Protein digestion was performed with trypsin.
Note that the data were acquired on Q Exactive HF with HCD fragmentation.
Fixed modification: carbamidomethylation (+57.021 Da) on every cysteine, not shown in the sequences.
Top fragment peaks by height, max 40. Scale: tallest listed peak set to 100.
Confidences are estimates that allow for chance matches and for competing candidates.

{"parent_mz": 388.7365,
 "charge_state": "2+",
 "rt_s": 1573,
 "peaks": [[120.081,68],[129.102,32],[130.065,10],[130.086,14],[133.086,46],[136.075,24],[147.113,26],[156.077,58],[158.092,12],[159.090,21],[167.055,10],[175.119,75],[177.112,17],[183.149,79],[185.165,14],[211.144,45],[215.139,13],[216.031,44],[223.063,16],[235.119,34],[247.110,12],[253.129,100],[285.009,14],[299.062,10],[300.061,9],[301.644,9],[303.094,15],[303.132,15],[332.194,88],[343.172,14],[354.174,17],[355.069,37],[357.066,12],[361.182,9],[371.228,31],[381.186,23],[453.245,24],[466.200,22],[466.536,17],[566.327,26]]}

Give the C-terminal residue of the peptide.
H, that is, histidine.

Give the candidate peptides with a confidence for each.
LPLVTPH, 99%

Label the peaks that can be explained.
156.08  y1
183.15  a2
211.14  b2
235.12  y2-H2O
253.13  y2
332.19  y6++
354.17  y3
453.25  y4
566.33  y5

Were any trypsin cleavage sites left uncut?
No.

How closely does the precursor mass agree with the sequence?
From the calculated m/z, 388.7369, an error of -1.0 ppm follows.

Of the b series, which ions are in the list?
b2.

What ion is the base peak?
Assignment for m/z 253.129: y2, i.e. the last 2 residues (PH), charge 1+.